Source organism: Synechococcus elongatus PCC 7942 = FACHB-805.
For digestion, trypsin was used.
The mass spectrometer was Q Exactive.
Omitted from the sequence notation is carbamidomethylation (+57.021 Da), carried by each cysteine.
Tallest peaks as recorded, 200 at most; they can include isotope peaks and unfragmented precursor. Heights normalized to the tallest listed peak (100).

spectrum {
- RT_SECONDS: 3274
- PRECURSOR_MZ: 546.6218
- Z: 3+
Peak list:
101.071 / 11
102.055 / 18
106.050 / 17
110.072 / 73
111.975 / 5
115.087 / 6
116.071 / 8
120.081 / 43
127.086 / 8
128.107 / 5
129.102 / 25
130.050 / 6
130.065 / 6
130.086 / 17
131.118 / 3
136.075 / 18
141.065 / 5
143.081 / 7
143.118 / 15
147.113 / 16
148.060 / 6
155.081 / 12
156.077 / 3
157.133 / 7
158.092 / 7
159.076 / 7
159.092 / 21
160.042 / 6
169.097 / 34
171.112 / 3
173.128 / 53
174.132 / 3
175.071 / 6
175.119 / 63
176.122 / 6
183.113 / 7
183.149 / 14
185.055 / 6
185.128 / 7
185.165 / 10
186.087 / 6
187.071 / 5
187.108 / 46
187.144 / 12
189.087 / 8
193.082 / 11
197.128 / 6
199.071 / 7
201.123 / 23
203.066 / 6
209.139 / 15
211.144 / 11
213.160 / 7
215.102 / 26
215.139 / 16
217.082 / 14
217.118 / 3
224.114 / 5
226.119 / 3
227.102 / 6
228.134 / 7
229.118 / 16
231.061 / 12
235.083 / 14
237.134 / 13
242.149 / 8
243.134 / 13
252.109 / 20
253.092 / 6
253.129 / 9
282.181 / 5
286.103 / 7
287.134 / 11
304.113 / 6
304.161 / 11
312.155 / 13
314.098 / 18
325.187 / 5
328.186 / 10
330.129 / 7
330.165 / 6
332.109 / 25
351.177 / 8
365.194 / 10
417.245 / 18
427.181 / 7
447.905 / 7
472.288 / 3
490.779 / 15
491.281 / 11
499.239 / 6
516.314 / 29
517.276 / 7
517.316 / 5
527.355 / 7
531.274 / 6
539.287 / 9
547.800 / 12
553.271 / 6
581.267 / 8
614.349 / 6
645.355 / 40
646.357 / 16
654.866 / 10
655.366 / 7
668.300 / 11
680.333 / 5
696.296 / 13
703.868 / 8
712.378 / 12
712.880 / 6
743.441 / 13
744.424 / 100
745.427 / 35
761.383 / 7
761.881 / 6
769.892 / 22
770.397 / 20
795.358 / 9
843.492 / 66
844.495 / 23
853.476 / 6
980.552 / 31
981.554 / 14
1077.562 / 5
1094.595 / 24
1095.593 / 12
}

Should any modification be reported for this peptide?
No, none.

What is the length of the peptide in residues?
Length: 14 residues.

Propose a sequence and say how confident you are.
1. VDDTLNHVVEVIER, 99%

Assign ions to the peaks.
- y1, 175.119
- y2, 304.161
- y3, 417.245
- y4, 516.314
- y5, 645.355
- y6, 744.424
- y7, 843.492
- y8, 980.552
- y8²⁺, 490.779
- y9, 1094.595
- y11²⁺, 654.866
- y12²⁺, 712.378
- y13²⁺, 769.892
- b2, 215.102
- b3, 330.129
- b7, 795.358
- y1-NH3, 158.092
- y2-NH3, 287.134
- y9-NH3, 1077.562
- y9-NH3²⁺, 539.287
- y12-NH3²⁺, 703.868
- y13-NH3²⁺, 761.383
- a2, 187.108
- internal-VI-CO, 185.165
- internal-TL-CO, 187.144
- internal-DT-CO, 189.087
- internal-TL-H2O, 197.128
- internal-DT-H2O, 199.071
- internal-VE-CO, 201.123
- internal-DD-CO, 203.066
- internal-HV-CO, 209.139
- internal-VI, 213.160
- internal-TL, 215.139
- internal-DT, 217.082
- internal-NH-CO, 224.114
- internal-LN, 228.134
- internal-VE, 229.118
- internal-DD, 231.061
- internal-HV, 237.134
- internal-IE, 243.134
- internal-NH, 252.109
- internal-DTL-H2O, 312.155
- internal-DDT-H2O, 314.098
- internal-VVE, 328.186
- internal-DTL, 330.165
- internal-DDT, 332.109
- internal-NHV, 351.177
- internal-LNH, 365.194
- immonium E, 102.055
- immonium H, 110.072
- y1 isotope, 176.122
- y8²⁺ isotope, 491.281
- y4 isotope, 517.316
- y5 isotope, 646.357
- y11²⁺ isotope, 655.366
- y12²⁺ isotope, 712.880
- y6 isotope, 745.427
- y13-NH3²⁺ isotope, 761.881
- y13²⁺ isotope, 770.397
- y7 isotope, 844.495
- y8 isotope, 981.554
- y9 isotope, 1095.593

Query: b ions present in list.
b2, b3 and b7.

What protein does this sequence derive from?
histidine kinase (SEC0020, Q8KPT8), residues 40 to 53.

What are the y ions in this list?
y1, y2, y3, y4, y5, y6, y7, y8, y9, y11, y12 and y13.

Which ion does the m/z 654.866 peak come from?
Assignment for m/z 654.866: y11²⁺, i.e. the last 11 residues (TLNHVVEVIER), charge 2+.